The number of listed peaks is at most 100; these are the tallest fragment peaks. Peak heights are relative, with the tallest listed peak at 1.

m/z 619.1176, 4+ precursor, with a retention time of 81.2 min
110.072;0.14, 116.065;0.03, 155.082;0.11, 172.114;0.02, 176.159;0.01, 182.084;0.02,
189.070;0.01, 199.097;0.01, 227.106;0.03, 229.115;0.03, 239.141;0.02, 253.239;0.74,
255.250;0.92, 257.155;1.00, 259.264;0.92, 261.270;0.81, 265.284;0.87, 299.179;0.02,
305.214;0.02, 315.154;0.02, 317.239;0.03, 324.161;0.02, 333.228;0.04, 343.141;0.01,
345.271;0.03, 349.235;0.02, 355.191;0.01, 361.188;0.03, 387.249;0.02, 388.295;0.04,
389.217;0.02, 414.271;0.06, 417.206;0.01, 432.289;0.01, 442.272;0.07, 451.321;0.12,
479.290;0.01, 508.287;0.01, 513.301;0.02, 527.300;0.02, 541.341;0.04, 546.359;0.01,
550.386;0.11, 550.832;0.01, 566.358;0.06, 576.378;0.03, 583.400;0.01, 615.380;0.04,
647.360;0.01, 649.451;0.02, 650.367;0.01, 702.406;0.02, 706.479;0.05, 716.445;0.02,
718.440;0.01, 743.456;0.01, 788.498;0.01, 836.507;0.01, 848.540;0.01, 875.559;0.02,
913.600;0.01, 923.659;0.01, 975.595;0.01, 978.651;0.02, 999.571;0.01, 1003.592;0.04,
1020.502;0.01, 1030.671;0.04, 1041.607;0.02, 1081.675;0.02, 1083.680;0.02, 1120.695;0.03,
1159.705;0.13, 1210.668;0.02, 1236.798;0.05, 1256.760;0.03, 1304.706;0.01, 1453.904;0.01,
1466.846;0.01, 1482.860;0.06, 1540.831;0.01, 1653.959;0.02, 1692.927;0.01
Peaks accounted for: 451.32 = y1 +K[+304.2071] | 550.39 = y2 +V | 649.45 = y3 +V | 706.48 = y4 +G | 442.27 = b1 +[+304.2071]-H | 541.34 = b2 +V | 1030.67 = b4 +GK[+304.2071] | 1159.71 = b5 +E | 1256.76 = b6 +P | 1482.86 = b8 +PE | 527.30 = b9+++ +P | 414.27 = a1 | 110.07 = imm(H) | 305.21 = cleaved tag
Putative peptide: [+304.2071]-HVGK[+304.2071]EPPEPGMGVVK[+304.2071] 90%
Formula: C93[13C]21H188N22[15N]6O29S
Monoisotopic mass: 2472.4344 Da
Cleavages seen: 11 of 14
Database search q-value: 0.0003
Neutral mass: 2472.441 Da
Stretches of unproven order: G3-K4, P7-E8, G10-M11

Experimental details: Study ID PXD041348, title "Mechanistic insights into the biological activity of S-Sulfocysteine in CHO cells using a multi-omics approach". The sample comes from Cricetulus griseus. Experimental condition: run type: fraction series; strain: CHO-K1 GS; material: cells; extract: tryptic peptides, high pH reversed-phase fraction; fraction: fraction 3. enzyme=trypsin. MS used: timsTOF Pro.